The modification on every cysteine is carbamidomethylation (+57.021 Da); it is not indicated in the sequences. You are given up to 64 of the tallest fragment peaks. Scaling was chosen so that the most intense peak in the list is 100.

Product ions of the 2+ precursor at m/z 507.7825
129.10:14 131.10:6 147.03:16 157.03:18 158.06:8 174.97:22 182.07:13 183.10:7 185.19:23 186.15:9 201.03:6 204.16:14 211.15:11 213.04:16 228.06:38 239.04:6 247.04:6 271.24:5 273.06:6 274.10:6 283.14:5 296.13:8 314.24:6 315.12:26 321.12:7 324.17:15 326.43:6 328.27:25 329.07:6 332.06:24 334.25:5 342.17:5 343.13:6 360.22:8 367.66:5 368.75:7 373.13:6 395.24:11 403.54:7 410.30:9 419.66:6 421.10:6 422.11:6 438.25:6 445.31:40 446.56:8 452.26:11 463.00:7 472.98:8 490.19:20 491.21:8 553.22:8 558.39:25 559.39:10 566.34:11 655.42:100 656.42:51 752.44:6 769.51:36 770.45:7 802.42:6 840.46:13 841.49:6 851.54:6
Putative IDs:
1. SSANPLLQGK	99%
Modified residues: none
Elemental formula: C43H75N13O15
Calculated mass: 1013.5506 Da
Share of listed intensity explained: 61%
Backbone bonds with an ion: 6 of 9
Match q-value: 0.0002
Neutral mass: 1013.550 Da
Order not fixed by the main ion series: L7-Q8, G9-K10
Assigned peaks: y1-H2O = 129.10; y1 or a2 = 147.03; b2-H2O = 157.03; b2 = 174.97; y2 = 204.16; b3-H2O = 228.06; y3-H2O = 314.24; y3-NH3 = 315.12; y6²⁺ = 328.27; y3 or a4 = 332.06; b4-H2O = 342.17; b4-NH3 = 343.13; b4 = 360.22; y4 = 445.31; b6-NH3 = 553.22; y5 = 558.39; y5 M+1 = 559.39; y6 = 655.42; y6 M+1 = 656.42; y7-NH3 = 752.44; y7 = 769.51; y7 M+1 = 770.45; y8 = 840.46; y8 M+1 = 841.49

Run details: The sample material stems from Arabidopsis thaliana. The sample: treatment: CLE45 peptide; material: roots; dose: 20 nM; time: 3 h treatment; extract: anti-GFP immunoprecipitate, gel lane 15-250 kDa. The peptides come from proteins digested with trypsin. Which instrument? Orbitrap Fusion. Fragment m/z values are accurate only to about 0.5.